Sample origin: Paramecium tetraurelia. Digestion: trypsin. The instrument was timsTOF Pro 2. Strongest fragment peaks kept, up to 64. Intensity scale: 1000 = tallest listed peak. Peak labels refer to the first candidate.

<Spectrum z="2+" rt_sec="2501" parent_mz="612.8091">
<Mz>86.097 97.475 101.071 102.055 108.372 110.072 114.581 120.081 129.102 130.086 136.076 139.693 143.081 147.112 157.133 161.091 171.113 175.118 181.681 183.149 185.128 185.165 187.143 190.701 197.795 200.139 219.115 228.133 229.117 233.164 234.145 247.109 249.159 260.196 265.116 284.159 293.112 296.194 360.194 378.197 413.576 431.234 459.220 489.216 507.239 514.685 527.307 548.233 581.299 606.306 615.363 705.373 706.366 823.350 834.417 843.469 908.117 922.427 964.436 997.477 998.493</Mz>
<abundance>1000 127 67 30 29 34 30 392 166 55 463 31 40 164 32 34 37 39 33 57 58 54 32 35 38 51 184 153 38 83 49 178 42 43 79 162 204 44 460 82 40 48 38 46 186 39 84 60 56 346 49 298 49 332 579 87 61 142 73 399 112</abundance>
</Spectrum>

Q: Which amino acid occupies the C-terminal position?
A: Lysine, written K.

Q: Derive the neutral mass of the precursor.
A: A neutral mass of 1223.604 Da follows from (m/z − 1.00728) × 2.

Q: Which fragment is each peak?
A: 147.112 is y1 | 234.145 is y2 | 378.197 is y4 | 507.239 is y5 | 606.306 is y6 | 705.373 is y7 | 834.417 is y8 | 997.477 is y9 | 228.133 is b3 | 129.102 is y1-H2O | 130.086 is y1-NH3 | 200.139 is a3 | 171.113 is GI internal | 229.117 is EV internal | 265.116 is YE-CO internal | 293.112 is YE internal | 86.097 is immonium L/I | 102.055 is immonium E | 136.076 is immonium Y

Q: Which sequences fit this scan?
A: GGIYEVVEGSSK
Confidence: confident

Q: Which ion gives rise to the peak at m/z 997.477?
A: The peak at m/z 997.477 is assigned to y9, which represents the last 9 residues (YEVVEGSSK), charge 1+.

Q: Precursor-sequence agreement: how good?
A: A theoretical m/z of 612.8090 puts the error at +0.2 ppm.